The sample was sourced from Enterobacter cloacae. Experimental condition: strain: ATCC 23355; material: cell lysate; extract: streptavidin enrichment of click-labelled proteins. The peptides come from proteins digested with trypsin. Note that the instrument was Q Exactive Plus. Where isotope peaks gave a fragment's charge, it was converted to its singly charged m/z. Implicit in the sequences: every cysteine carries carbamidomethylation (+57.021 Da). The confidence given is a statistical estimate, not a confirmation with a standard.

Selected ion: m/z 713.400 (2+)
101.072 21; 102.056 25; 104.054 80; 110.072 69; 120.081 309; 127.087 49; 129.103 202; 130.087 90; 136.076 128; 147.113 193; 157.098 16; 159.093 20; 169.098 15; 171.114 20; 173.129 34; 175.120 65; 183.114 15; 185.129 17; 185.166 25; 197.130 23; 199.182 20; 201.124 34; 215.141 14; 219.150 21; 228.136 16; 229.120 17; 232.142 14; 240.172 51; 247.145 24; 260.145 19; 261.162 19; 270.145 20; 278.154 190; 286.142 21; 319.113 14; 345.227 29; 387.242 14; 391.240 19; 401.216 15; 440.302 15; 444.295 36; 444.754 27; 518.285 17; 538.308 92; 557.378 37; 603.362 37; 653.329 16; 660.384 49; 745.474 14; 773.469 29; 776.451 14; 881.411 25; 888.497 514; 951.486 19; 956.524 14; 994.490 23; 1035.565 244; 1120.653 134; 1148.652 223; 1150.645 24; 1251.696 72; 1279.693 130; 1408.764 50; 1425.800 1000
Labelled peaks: 147.11 y1 | 278.15 y2 | 391.24 y3 | 538.31 y4 | 653.33 y5 | 440.30 b4 | 603.36 b5 | 660.38 b6 | 773.47 b7 | 387.24 b7^2+ | 888.50 b8 | 444.75 b8^2+ | 1035.57 b9 | 518.29 b9^2+ | 1148.65 b10 | 1279.69 b11 | 129.10 y1-H2O | 130.09 y1-NH3 | 260.15 y2-H2O | 1251.70 y11-H2O | 745.47 a7 | 1120.65 a10 | 1425.80 precursor | 171.11 int(VA) | 185.13 int(AL) | 201.12 int(ID-CO) | 229.12 int(ID) | 261.16 int(FL) | 286.14 int(GID) | 104.05 immonium M | 120.08 immonium F | 136.08 immonium Y
Call: RVALYGIDFLMK (near certain, 99%)
Theoretical neutral mass: 1424.7850 Da
Intensity explained: 82%
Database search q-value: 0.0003
Residues the ladder does not order: R1-L4